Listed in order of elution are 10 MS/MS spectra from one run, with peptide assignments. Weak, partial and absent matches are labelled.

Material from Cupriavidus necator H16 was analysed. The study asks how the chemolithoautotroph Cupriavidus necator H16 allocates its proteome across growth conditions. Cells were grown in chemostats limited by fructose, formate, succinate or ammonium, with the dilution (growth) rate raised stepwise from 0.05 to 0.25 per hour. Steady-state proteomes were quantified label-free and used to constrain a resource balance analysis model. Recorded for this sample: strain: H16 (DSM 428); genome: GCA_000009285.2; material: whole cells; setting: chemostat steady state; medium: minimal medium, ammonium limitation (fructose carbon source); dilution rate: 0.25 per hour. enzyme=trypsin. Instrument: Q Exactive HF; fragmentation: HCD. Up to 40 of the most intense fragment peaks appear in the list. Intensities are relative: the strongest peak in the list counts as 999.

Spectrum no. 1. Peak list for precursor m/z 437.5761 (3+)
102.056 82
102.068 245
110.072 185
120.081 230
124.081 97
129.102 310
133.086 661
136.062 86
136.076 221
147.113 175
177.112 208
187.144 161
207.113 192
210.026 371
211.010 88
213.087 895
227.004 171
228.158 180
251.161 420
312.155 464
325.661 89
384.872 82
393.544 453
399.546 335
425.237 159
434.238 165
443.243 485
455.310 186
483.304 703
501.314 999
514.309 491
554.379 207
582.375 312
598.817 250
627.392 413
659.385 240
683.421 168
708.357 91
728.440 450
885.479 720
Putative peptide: IPDVPEGTPTRK via the M+1 peak
Posterior probability: 99%
Precursor neutral mass: 1309.706 Da (M+1 peak)
Annotated peaks:
102.056 82 imm(E)
102.068 245 none
110.072 185 none
120.081 230 none
124.081 97 none
129.102 310 y(1)-18
133.086 661 none
136.062 86 none
136.076 221 none
147.113 175 y(1)
177.112 208 none
187.144 161 none
207.113 192 none
210.026 371 none
211.010 88 none
213.087 895 none
227.004 171 none
228.158 180 none
251.161 420 y(4)^2
312.155 464 int(PDV)
325.661 89 none
384.872 82 none
393.544 453 none
399.546 335 y(11)^3
425.237 159 b(4)
434.238 165 y(8)-18^2
443.243 485 y(8)^2
455.310 186 none
483.304 703 y(4)-18
501.314 999 y(4)
514.309 491 none
554.379 207 none
582.375 312 none
598.817 250 y(11)^2
627.392 413 none
659.385 240 y(6)
683.421 168 none
708.357 91 b(7)
728.440 450 none
885.479 720 y(8)

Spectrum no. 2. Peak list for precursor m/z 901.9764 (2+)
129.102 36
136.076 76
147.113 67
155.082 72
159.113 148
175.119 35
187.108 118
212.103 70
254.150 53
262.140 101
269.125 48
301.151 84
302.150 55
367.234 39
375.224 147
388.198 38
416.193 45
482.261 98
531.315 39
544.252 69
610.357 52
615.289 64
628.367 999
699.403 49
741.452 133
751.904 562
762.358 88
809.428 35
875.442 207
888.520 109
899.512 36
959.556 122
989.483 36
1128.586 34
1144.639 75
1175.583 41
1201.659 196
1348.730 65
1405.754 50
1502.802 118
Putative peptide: SVNPGFGGQAFIPGVLDK
Posterior probability: 99%
Precursor neutral mass: 1801.938 Da
Cleavage: one end was not made by the enzyme
Annotated peaks:
129.102 36 y(1)-18
136.076 76 none
147.113 67 y(1)
155.082 72 int(PG)
159.113 148 a(2)
175.119 35 none
187.108 118 b(2)
212.103 70 int(NP)
254.150 53 int(PGV)
262.140 101 y(2)
269.125 48 int(NPG)
301.151 84 b(3)
302.150 55 int(PGF)
367.234 39 int(IPGV)
375.224 147 y(3)
388.198 38 none
416.193 45 int(NPGF)
482.261 98 int(PGVLD)
531.315 39 y(5)
544.252 69 int(PGFGGQ)
610.357 52 y(6)-18
615.289 64 none
628.367 999 y(6)
699.403 49 none
741.452 133 y(7)
751.904 562 y(15)^2
762.358 88 none
809.428 35 none
875.442 207 none
888.520 109 y(8)
899.512 36 none
959.556 122 y(9)
989.483 36 none
1128.586 34 none
1144.639 75 y(11)
1175.583 41 b(12)
1201.659 196 y(12)
1348.730 65 y(13)
1405.754 50 y(14)
1502.802 118 y(15)

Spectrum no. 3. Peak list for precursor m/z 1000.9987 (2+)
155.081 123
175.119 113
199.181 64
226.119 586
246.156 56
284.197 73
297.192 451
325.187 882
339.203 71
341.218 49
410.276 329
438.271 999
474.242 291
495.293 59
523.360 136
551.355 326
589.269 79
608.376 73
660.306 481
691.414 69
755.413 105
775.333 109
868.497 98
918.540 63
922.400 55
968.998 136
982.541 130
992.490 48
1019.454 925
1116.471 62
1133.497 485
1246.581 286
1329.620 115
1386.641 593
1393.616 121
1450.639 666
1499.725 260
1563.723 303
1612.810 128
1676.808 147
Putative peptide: PGAVLIGM(+15.99)LNPFDADNNAR
Posterior probability: 99%
Precursor neutral mass: 1999.983 Da
Annotated peaks:
155.081 123 b(2)
175.119 113 y(1)
199.181 64 none
226.119 586 b(3)
246.156 56 y(2)
284.197 73 int(AVL)
297.192 451 a(4)
325.187 882 b(4)
339.203 71 none
341.218 49 int(GAVL)
410.276 329 a(5)
438.271 999 b(5)
474.242 291 y(4)
495.293 59 none
523.360 136 a(6)
551.355 326 b(6)
589.269 79 y(5)
608.376 73 b(7)
660.306 481 y(6)
691.414 69 b(8)-64
755.413 105 b(8)
775.333 109 y(7)
868.497 98 b(9)
918.540 63 b(10)-64
922.400 55 y(8)
968.998 136 parent-64^2
982.541 130 b(10)
992.490 48 parent-17^2
1019.454 925 y(9)
1116.471 62 y(10)-17
1133.497 485 y(10)
1246.581 286 y(11)
1329.620 115 y(12)-64
1386.641 593 y(13)-64
1393.616 121 y(12)
1450.639 666 y(13)
1499.725 260 y(14)-64
1563.723 303 y(14)
1612.810 128 y(15)-64
1676.808 147 y(15)

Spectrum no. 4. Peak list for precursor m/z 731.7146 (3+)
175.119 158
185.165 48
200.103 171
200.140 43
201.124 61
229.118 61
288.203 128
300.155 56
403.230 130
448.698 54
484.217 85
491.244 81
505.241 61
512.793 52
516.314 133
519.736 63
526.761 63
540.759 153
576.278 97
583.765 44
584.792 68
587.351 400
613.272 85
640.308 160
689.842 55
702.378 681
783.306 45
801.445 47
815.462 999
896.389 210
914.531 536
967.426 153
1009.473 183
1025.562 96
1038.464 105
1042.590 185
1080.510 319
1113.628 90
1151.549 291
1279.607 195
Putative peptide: LSGW(+31.99)HPADLAAQVLDALVER
Posterior probability: 85%
Precursor neutral mass: 2192.122 Da
Annotated peaks:
175.119 158 y(1)
185.165 48 none
200.103 171 int(AQ)
200.140 43 none
201.124 61 b(2)
229.118 61 int(DL)
288.203 128 none
300.155 56 int(ADL)
403.230 130 y(3)
448.698 54 b(8)^2
484.217 85 none
491.244 81 none
505.241 61 b(9)^2
512.793 52 y(9)-18^2
516.314 133 y(4)
519.736 63 none
526.761 63 none
540.759 153 b(10)^2
576.278 97 b(11)^2
583.765 44 none
584.792 68 none
587.351 400 y(5)
613.272 85 b(5)
640.308 160 b(12)^2
689.842 55 b(13)^2
702.378 681 y(6)
783.306 45 none
801.445 47 none
815.462 999 y(7)
896.389 210 b(8)
914.531 536 y(8)
967.426 153 none
1009.473 183 b(9)
1025.562 96 y(9)-17
1038.464 105 none
1042.590 185 y(9)
1080.510 319 b(10)
1113.628 90 y(10)
1151.549 291 b(11)
1279.607 195 b(12)

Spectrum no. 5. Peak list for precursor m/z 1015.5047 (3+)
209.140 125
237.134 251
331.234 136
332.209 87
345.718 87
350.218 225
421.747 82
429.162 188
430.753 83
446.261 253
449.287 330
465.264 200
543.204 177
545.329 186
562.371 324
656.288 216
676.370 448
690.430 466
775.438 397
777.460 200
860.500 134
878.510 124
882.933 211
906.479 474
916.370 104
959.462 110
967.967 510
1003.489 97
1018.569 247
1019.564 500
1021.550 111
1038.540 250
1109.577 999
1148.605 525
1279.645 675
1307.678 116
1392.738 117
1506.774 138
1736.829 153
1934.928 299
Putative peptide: HVIVLQSTC(+57.02)APTN(+0.98)DNLMELMVMVDALK via the M+1 peak
Posterior probability: 80%
Other possibilities: HVIVLQSTC(+57.02)APTNDN(+0.98)LMELMVMVDALK via the M+1 peak, 10%
Precursor neutral mass: 3043.492 Da (M+1 peak)
Annotated peaks for the first candidate:
209.140 125 a(2)
237.134 251 b(2)
331.234 136 y(3)
332.209 87 b(3)-18
345.718 87 b(6)^2
350.218 225 b(3)
421.747 82 none
429.162 188 int(PTN(+0.98)D)
430.753 83 b(8)-18^2
446.261 253 y(4)
449.287 330 b(4)
465.264 200 none
543.204 177 int(PTN(+0.98)DN)
545.329 186 y(5)
562.371 324 b(5)
656.288 216 int(PTN(+0.98)DNL)
676.370 448 y(6)
690.430 466 b(6)
775.438 397 y(7)
777.460 200 b(7)
860.500 134 b(8)-18
878.510 124 b(8)
882.933 211 b(16)^2
906.479 474 y(8)
916.370 104 none
959.462 110 y(17)-17^2
967.967 510 y(17)^2
1003.489 97 y(18)^2
1018.569 247 none
1019.564 500 y(9)
1021.550 111 none
1038.540 250 b(9)
1109.577 999 b(10)
1148.605 525 y(10)
1279.645 675 y(11)
1307.678 116 b(12)
1392.738 117 y(12)
1506.774 138 y(13)
1736.829 153 y(15)
1934.928 299 y(17)

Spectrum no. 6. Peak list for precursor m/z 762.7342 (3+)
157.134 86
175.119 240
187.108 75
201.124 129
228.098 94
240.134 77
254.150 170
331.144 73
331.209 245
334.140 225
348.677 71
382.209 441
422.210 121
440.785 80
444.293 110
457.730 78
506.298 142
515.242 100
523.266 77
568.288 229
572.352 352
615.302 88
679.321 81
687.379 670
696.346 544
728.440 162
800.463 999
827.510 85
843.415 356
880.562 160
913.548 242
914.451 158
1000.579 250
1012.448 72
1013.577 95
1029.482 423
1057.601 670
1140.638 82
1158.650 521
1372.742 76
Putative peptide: (+26.02)-LNQWQFADVTGSLIDQLGVR
Posterior probability: 85%
Precursor neutral mass: 2285.181 Da
Annotated peaks:
157.134 86 none
175.119 240 y(1)
187.108 75 none
201.124 129 int(VT)
228.098 94 none
240.134 77 none
254.150 170 b(2)
331.144 73 none
331.209 245 y(3)
334.140 225 int(FAD)
348.677 71 none
382.209 441 b(3)
422.210 121 none
440.785 80 none
444.293 110 y(4)
457.730 78 none
506.298 142 none
515.242 100 none
523.266 77 none
568.288 229 b(4)
572.352 352 y(5)
615.302 88 none
679.321 81 b(5)-17
687.379 670 y(6)
696.346 544 b(5)
728.440 162 none
800.463 999 y(7)
827.510 85 none
843.415 356 b(6)
880.562 160 none
913.548 242 y(8)
914.451 158 b(7)
1000.579 250 y(9)
1012.448 72 b(8)-17
1013.577 95 none
1029.482 423 b(8)
1057.601 670 y(10)
1140.638 82 y(11)-18
1158.650 521 y(11)
1372.742 76 y(13)

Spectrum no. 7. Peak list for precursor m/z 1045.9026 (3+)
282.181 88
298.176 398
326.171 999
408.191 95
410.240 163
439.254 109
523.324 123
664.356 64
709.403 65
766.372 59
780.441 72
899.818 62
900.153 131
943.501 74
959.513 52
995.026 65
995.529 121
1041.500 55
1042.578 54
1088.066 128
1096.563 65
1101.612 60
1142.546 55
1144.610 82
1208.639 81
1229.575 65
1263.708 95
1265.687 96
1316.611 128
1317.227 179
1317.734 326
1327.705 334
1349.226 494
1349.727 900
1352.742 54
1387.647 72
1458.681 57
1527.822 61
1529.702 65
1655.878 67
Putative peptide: (+26.02)-EGLLPALQLWAYVQSIPEPDRVIIGM(+15.99)GK
Posterior probability: 35%
Precursor neutral mass: 3134.686 Da
Annotated peaks:
282.181 88 int(LPA)
298.176 398 a(3)
326.171 999 b(3)
408.191 95 y(4)
410.240 163 int(PALQ)
439.254 109 b(4)
523.324 123 int(PALQL)
664.356 64 y(12)^2
709.403 65 int(PALQLW)
766.372 59 none
780.441 72 none
899.818 62 none
900.153 131 none
943.501 74 none
959.513 52 y(17)^2
995.026 65 y(18)^2
995.529 121 y(18)^2 isotope
1041.500 55 none
1042.578 54 none
1088.066 128 y(19)^2
1096.563 65 none
1101.612 60 y(10)
1142.546 55 none
1144.610 82 y(20)^2
1208.639 81 y(21)^2
1229.575 65 none
1263.708 95 y(12)-64
1265.687 96 none
1316.611 128 none
1317.227 179 y(24)-64^2
1317.734 326 y(24)-64^2 isotope
1327.705 334 y(12)
1349.226 494 y(24)^2
1349.727 900 y(24)^2 isotope
1352.742 54 none
1387.647 72 none
1458.681 57 none
1527.822 61 y(14)
1529.702 65 none
1655.878 67 y(15)

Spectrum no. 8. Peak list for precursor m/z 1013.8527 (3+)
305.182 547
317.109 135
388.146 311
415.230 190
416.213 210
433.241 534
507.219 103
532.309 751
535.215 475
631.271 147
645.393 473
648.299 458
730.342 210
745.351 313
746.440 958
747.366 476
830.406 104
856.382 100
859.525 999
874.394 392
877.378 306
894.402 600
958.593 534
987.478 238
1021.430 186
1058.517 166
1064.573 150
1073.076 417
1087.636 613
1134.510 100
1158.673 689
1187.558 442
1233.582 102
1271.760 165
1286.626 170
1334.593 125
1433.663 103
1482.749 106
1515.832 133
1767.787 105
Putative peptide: NSDAFIVM(+15.99)PGGFGTLDELAEVLTLVQTGK via the M+1 peak
Posterior probability: 99%
Precursor neutral mass: 3038.536 Da (M+1 peak)
Annotated peaks:
305.182 547 y(3)
317.109 135 b(3)
388.146 311 b(4)
415.230 190 y(4)-18
416.213 210 y(4)-17
433.241 534 y(4)
507.219 103 a(5)
532.309 751 y(5)
535.215 475 b(5)
631.271 147 b(6)-17
645.393 473 y(6)
648.299 458 b(6)
730.342 210 b(7)-17
745.351 313 none
746.440 958 y(7)
747.366 476 b(7)
830.406 104 b(8)-64
856.382 100 none
859.525 999 y(8)
874.394 392 none
877.378 306 b(8)-17
894.402 600 b(8)
958.593 534 y(9)
987.478 238 none
1021.430 186 none
1058.517 166 none
1064.573 150 none
1073.076 417 y(21)^2
1087.636 613 y(10)
1134.510 100 none
1158.673 689 y(11)
1187.558 442 none
1233.582 102 none
1271.760 165 y(12)
1286.626 170 none
1334.593 125 none
1433.663 103 none
1482.749 106 none
1515.832 133 y(14)
1767.787 105 b(17)

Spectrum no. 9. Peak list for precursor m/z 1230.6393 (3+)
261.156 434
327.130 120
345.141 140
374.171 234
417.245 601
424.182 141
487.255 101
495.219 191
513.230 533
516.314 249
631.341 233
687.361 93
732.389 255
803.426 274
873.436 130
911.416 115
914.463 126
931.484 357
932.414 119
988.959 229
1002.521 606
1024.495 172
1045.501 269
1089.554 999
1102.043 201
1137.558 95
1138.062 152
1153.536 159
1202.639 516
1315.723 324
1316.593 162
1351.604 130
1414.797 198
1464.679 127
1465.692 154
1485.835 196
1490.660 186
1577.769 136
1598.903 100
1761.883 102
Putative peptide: ETNPAPATELEYSSPFELLIAVLLSAQATDVGVNK via the M+2 peak
Posterior probability: 99%
Precursor neutral mass: 3688.896 Da (M+2 peak)
Annotated peaks:
261.156 434 y(2)
327.130 120 b(3)-18
345.141 140 b(3)
374.171 234 int(PFE)
417.245 601 y(4)
424.182 141 b(4)-18
487.255 101 int(PFEL)
495.219 191 b(5)-18
513.230 533 b(5)
516.314 249 y(5)
631.341 233 y(6)
687.361 93 none
732.389 255 y(7)
803.426 274 y(8)
873.436 130 none
911.416 115 b(9)
914.463 126 y(9)-17
931.484 357 y(9)
932.414 119 none
988.959 229 none
1002.521 606 y(10)
1024.495 172 b(10)
1045.501 269 none
1089.554 999 y(11)
1102.043 201 none
1137.558 95 none
1138.062 152 none
1153.536 159 b(11)
1202.639 516 y(12)
1315.723 324 y(13)
1316.593 162 b(12)
1351.604 130 none
1414.797 198 y(14)
1464.679 127 none
1465.692 154 none
1485.835 196 y(15)
1490.660 186 b(14)
1577.769 136 none
1598.903 100 y(16)
1761.883 102 none

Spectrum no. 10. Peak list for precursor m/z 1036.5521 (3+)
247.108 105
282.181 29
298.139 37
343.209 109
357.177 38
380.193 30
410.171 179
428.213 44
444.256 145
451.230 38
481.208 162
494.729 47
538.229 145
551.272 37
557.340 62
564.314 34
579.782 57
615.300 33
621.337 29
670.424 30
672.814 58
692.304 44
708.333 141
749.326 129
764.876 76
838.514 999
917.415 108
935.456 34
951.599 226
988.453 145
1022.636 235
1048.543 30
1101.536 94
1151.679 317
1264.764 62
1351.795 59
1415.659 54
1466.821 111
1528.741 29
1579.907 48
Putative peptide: (+26.02)-YGYAGPGGPAALGADALLDSLEALPALLTPAR
Posterior probability: 85%
Precursor neutral mass: 3106.634 Da
Annotated peaks:
247.108 105 b(2)
282.181 29 int(ALP)
298.139 37 none
343.209 109 y(3)
357.177 38 int(LGAD)
380.193 30 int(PGGPA)
410.171 179 b(3)
428.213 44 none
444.256 145 y(4)
451.230 38 int(PGGPAA)
481.208 162 b(4)
494.729 47 none
538.229 145 b(5)
551.272 37 none
557.340 62 y(5)
564.314 34 none
579.782 57 none
615.300 33 none
621.337 29 none
670.424 30 y(6)
672.814 58 none
692.304 44 b(7)
708.333 141 none
749.326 129 b(8)
764.876 76 none
838.514 999 y(8)
917.415 108 b(10)
935.456 34 none
951.599 226 y(9)
988.453 145 b(11)
1022.636 235 y(10)
1048.543 30 none
1101.536 94 b(12)
1151.679 317 y(11)
1264.764 62 y(12)
1351.795 59 y(13)
1415.659 54 b(16)
1466.821 111 y(14)
1528.741 29 b(17)
1579.907 48 y(15)